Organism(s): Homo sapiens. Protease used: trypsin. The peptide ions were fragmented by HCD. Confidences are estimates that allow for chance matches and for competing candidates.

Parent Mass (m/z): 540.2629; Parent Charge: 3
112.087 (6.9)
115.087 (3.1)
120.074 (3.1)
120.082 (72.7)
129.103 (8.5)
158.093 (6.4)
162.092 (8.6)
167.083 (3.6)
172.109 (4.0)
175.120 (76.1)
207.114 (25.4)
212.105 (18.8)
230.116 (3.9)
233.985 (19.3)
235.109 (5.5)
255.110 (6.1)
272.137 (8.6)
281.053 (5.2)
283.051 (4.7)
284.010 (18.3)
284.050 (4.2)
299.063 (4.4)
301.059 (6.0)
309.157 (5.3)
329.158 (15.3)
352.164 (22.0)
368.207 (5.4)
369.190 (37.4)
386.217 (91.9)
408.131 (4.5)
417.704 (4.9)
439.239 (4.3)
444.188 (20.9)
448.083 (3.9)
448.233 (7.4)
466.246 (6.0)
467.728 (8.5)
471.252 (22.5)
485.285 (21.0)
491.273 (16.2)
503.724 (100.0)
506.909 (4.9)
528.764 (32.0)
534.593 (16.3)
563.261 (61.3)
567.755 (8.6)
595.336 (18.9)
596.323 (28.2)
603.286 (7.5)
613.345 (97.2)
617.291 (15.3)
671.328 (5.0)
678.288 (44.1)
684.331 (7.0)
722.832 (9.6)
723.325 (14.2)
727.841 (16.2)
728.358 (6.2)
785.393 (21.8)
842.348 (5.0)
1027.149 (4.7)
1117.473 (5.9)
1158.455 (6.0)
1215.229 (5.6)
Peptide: FSGRN[+0.9840]DRGDQVPNR - confident
Mods: deamidation on N5
Chemical formula: C65H103N25O24
Calculated mass: 1617.7608 Da
Mass error: +3.8 ppm
From protein: Cell division cycle and apoptosis regulator protein 1 (CCAR1, Q8IX12)
Protein positions: 301-314
Species: Homo sapiens
Residues whose order the peaks leave open: F1-S2, G3-R4, G8-D9, P12-N13
Annotation:
ion	m/z
y1	175.120
y3	386.217
y4	485.285
y5	613.345
y7	785.393
y8²⁺	471.252
y9²⁺	528.764
b2	235.109
b4	448.233
b5	563.261
b6	678.288
b9²⁺	503.724
b10²⁺	567.755
b11²⁺	617.291
b13²⁺	722.832
y1-NH3	158.093
y2-NH3	272.137
y3-H2O	368.207
y3-NH3	369.190
y5-NH3	596.323
y12-NH3²⁺	684.331
y13-NH3²⁺	727.841
b10-NH3	1117.473
a2	207.114
p-NH3³⁺	534.593
internal-PN	212.105
internal-GRN[+0.9840]	329.158
internal-GRN[+0.9840]D	444.188
R-NH3 immonium	112.087
F immonium	120.082